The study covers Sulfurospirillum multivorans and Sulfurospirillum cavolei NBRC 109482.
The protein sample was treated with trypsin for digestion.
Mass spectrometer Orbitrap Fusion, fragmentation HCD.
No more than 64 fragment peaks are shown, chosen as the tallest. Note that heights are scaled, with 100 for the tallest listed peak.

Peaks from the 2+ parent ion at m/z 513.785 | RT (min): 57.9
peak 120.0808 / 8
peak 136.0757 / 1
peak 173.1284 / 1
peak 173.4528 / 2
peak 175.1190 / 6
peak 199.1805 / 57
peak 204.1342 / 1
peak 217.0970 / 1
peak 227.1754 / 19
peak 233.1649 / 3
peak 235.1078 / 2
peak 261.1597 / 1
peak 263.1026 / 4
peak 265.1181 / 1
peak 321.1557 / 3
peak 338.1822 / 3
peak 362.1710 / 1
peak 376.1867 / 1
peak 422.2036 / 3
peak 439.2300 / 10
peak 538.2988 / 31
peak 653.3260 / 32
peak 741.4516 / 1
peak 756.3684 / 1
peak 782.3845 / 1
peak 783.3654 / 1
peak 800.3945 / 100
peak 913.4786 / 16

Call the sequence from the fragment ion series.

The precursor's neutral mass is 1025.555 Da, given m/z 513.785 and charge 2+.

For the y series, read from the C-terminus and start from water plus a proton (19.018):
y1 175.1190: +156.1012 = R
y2 338.1822: +163.0632 = Y
y3 439.2300: +101.0478 = T
y4 538.2988: +99.0688 = V
y5 653.3260: +115.0272 = D
y6 800.3945: +147.0685 = F
y7 913.4786: +113.0841 = L/I
Step from the last y ion to MH+: 113.08 = L/I

LLFDVTYR matches; calculated mass 1025.555 Da. Telling L from I takes more than these masses.

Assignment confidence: high
Peak labels: 175.1190 -> y1, 338.1822 -> y2, 439.2300 -> y3, 538.2988 -> y4, 653.3260 -> y5, 800.3945 -> y6, 913.4786 -> y7, 227.1754 -> b2, 321.1557 -> y2-NH3, 422.2036 -> y3-NH3, 782.3845 -> y6-H2O, 783.3654 -> y6-NH3, 199.1805 -> a2, 233.1649 -> int(LF-CO), 235.1078 -> int(FD-CO), 261.1597 -> int(LF), 263.1026 -> int(FD), 265.1181 -> int(TY), 362.1710 -> int(FDV), 376.1867 -> int(LFD), 120.0808 -> imm. F, 136.0757 -> imm. Y